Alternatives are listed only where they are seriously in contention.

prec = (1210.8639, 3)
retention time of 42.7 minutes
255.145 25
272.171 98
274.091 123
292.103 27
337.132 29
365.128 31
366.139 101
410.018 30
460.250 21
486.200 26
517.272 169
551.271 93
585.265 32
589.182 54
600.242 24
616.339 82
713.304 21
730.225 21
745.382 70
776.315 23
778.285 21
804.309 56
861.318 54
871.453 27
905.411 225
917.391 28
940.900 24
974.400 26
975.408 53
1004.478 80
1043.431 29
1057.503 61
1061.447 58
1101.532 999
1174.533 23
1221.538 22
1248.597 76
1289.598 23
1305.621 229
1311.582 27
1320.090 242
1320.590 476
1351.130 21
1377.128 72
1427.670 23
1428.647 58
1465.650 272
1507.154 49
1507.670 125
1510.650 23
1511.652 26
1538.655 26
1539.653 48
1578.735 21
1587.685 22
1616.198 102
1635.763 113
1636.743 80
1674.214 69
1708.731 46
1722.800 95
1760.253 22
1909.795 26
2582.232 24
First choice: LTADGC(cam)C(cam)TLPTRC(cam)EC(cam)LSGLC(cam)GFPVC(cam)EVGSTPR
How sure: almost certain
Modifications: carbamidomethylation on C6, carbamidomethylation on C7, carbamidomethylation on C13, carbamidomethylation on C15, carbamidomethylation on C20 and carbamidomethylation on C25 | Chemical formula: C147H240N44O51S6 | Calculated monoisotopic mass: 3629.5863 Da | Mass error: -4.5 ppm | Share of listed intensity explained: 70% | Backbone bonds with an ion: 17 of 31 | Source protein: Cysteine-rich motor neuron 1 protein (CRIM1, Q9NZV1) | Position in protein: 279-310 | Observed mass: 3629.570 Da | Order not fixed by the main ion series: L1-T2, A3-C7, T8-L9, P10-L16, S29-T30, P31-R32
Annotated peaks:
| m/z | ion |
|---|---|
| 272.17 | y2 |
| 460.25 | y4 |
| 517.27 | y5 |
| 616.34 | y6 |
| 745.38 | y7 |
| 905.41 | y8 |
| 1004.48 | y9 |
| 1101.53 | y10 |
| 551.27 | y10^2+ |
| 1248.60 | y11 |
| 1305.62 | y12 |
| 1465.65 | y13 |
| 1578.74 | y14 |
| 1635.76 | y15 |
| 1722.80 | y16 |
| 1320.09 | y23^2+ |
| 1708.73 | y30^2+ |
| 778.29 | b7 |
| 255.15 | y2-NH3 |
| 1311.58 | y23-NH3^2+ |
| 600.24 | b6-H2O |
| 861.32 | b8-H2O |
| 974.40 | b9-H2O |
| 365.13 | internal C(cam)GF |
| 486.20 | internal PVC(cam)E |
| 585.27 | internal PVC(cam)EV |
| 804.31 | internal PTRC(cam)EC(cam) |
| 1320.59 | y23^2+ M+1 |

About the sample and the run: The sample was prepared from Homo sapiens. Enzyme used for proteolysis: trypsin. Fragmented by HCD.